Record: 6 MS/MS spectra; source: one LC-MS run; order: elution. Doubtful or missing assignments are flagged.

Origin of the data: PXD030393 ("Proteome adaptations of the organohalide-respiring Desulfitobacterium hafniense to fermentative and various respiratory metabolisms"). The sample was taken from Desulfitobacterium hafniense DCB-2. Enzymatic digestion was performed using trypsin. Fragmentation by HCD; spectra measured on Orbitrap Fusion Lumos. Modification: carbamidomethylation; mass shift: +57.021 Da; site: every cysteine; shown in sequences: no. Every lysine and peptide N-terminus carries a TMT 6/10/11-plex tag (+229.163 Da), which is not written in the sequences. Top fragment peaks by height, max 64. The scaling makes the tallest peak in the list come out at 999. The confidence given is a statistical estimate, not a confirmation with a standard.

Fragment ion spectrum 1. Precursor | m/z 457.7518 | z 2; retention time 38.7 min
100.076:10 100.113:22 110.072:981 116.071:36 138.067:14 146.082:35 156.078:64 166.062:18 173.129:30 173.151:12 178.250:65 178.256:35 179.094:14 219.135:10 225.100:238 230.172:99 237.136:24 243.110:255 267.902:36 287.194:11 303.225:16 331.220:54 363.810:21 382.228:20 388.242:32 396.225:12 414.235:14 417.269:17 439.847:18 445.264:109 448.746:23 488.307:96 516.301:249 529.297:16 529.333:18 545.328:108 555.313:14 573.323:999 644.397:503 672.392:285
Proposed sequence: TGGAGVHS, probability 98%
What each peak is:
110.072	immonium H
225.100	y2-H2O
230.172	intact tag
237.136	internal VH
243.110	y2
303.225	a1
331.220	b1
388.242	b2
396.225	b7-H2O(2+)
417.269	a3
445.264	b3
448.746	p-H2O(2+)
488.307	a4
516.301	b4
545.328	a5
555.313	b5-H2O
573.323	b5
644.397	a6
672.392	b6

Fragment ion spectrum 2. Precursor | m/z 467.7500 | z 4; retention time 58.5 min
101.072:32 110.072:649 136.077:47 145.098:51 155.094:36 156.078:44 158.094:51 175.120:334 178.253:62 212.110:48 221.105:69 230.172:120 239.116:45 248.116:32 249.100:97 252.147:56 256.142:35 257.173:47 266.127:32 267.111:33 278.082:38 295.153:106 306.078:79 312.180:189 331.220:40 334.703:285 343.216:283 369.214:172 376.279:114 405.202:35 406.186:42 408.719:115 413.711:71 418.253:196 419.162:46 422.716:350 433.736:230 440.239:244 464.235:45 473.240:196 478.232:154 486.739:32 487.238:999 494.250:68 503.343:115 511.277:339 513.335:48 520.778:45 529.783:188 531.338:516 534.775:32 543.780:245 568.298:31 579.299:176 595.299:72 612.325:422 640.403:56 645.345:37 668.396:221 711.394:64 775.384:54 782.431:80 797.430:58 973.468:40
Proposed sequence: unassigned

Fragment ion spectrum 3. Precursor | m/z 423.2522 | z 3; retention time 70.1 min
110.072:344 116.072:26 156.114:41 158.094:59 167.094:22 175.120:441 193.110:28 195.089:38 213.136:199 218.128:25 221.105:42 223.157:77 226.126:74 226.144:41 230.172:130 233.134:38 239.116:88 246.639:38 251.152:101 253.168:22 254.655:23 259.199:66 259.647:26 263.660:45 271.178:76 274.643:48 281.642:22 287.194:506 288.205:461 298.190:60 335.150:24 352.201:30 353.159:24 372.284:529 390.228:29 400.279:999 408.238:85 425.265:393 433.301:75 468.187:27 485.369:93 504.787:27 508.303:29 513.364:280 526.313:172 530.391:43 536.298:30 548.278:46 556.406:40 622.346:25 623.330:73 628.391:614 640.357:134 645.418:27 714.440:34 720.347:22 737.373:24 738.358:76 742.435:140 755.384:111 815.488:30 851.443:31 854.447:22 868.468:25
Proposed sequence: GLLDNTHLR, probability 99%
What each peak is:
110.072	immonium H
158.094	y1-NH3
175.120	y1
213.136	y3(2+)
221.105	internal TH-H2O
223.157	internal HL-CO
230.172	intact tag
239.116	internal TH
251.152	internal HL
254.655	y4-H2O(2+)
259.199	a1
263.660	y4(2+)
271.178	y2-NH3
287.194	b1
288.205	y2
335.150	internal NTH-H2O
352.201	internal THL
353.159	internal NTH
372.284	a2
400.279	b2
408.238	y3-NH3
425.265	y3
468.187	internal DNTH
485.369	a3
508.303	y4-H2O
513.364	b3
526.313	y4
622.346	y5-H2O
623.330	y5-NH3
628.391	b4
640.357	y5
714.440	a5
737.373	y6-H2O
738.358	y6-NH3
742.435	b5
755.384	y6
851.443	y7-NH3
868.468	y7

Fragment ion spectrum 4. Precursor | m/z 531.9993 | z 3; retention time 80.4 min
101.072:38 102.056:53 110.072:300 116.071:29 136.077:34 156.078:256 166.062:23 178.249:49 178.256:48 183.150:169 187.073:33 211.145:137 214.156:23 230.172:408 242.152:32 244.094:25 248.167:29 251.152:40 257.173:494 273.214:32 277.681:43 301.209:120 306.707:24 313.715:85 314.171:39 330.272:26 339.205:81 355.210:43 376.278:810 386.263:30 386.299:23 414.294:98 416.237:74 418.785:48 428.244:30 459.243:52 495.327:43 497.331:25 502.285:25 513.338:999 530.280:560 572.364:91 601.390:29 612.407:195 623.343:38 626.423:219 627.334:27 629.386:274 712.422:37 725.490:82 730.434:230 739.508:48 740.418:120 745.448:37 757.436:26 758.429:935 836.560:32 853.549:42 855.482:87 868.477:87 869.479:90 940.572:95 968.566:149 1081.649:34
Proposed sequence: ALTGGEPLLHK, probability 99%
What each peak is:
102.056	immonium E
110.072	immonium H
183.150	internal PL-CO
187.073	internal GE
211.145	internal PL
230.172	intact tag
244.094	internal GGE
251.152	internal LH
257.173	y2(2+)
273.214	a1
301.209	b1
313.715	y3(2+)
376.278	y1
386.299	a2
414.294	b2
418.785	y5(2+)
495.327	y2-H2O
497.331	b3-H2O
513.338	y2
572.364	b4
601.390	a5
626.423	y3
629.386	b5
730.434	a6
739.508	y4
740.418	b6-H2O
758.429	b6
836.560	y5
855.482	b7
940.572	a8
968.566	b8
1081.649	b9

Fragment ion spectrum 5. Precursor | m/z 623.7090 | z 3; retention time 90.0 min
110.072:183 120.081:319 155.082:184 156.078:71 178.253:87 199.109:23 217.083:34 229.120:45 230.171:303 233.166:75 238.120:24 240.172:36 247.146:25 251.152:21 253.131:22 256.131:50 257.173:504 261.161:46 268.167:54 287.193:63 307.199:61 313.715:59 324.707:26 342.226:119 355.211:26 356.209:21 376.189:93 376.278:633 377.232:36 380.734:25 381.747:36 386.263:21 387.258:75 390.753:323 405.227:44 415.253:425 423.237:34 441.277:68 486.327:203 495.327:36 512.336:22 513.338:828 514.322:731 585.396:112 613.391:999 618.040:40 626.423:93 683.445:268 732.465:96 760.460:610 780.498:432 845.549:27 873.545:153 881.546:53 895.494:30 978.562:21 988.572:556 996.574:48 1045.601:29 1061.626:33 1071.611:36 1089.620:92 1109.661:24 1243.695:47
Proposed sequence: GQVVFLDTPGIHK, probability 99%
What each peak is:
110.072	immonium H
120.081	immonium F
155.082	internal PG
199.109	internal TP
217.083	internal DT
229.120	internal LD
230.171	intact tag
233.166	internal FL-CO
238.120	internal TPG-H2O
247.146	internal VF
251.152	internal IH
256.131	internal TPG
257.173	y2(2+)
261.161	internal FL
268.167	internal PGI
287.193	b1
313.715	y3(2+)
342.226	y4(2+)
376.189	internal FLD
376.278	y1
387.258	a2
390.753	y5(2+)
405.227	internal PGIH
415.253	b2
441.277	y6(2+)
486.327	a3
495.327	y2-H2O
513.338	y2
514.322	b3
585.396	a4
613.391	b4
618.040	p-NH3(3+)
626.423	y3
683.445	y4
732.465	a5
760.460	b5
780.498	y5
845.549	a6
873.545	b6
881.546	y6
978.562	y7-H2O
988.572	b7
996.574	y7
1061.626	a8
1071.611	b8-H2O
1089.620	b8
1109.661	y8
1243.695	b10

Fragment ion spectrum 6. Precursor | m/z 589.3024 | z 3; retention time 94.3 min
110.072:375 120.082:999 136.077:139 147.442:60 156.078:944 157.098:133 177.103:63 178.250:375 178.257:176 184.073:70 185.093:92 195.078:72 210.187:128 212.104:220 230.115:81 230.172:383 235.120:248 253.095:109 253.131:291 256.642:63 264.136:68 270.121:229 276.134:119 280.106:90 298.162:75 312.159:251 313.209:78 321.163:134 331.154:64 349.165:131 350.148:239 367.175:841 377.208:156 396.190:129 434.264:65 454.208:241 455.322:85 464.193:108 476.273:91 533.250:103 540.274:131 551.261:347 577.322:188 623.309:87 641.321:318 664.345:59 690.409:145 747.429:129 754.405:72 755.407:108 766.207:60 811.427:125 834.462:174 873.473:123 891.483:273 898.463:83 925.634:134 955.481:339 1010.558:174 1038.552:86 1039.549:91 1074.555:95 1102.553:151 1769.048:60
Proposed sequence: M(ox)YTLGSGFIPSPNH, probability 99%
What each peak is:
110.072	immonium H
120.082	immonium F
136.077	immonium Y
156.078	y1
157.098	internal PS-CO
185.093	internal PS
212.104	internal PN
230.172	intact tag
253.095	y2-NH3
270.121	y2
276.134	y5(2+)
349.165	y3-H2O
350.148	y3-NH3
367.175	y3
377.208	b1
396.190	internal PSPN
454.208	y4
476.273	b2-CH4SO
533.250	y5-H2O
540.274	b2
551.261	y5
577.322	b3-CH4SO
623.309	b3-H2O
641.321	b3
664.345	y6
690.409	b4-CH4SO
747.429	b5-CH4SO
754.405	b4
811.427	b5
834.462	b6-CH4SO
891.483	b7-CH4SO
898.463	b6
955.481	b7
1038.552	b8-CH4SO
1039.549	b8-CH4SO iso1
1074.555	a8
1102.553	b8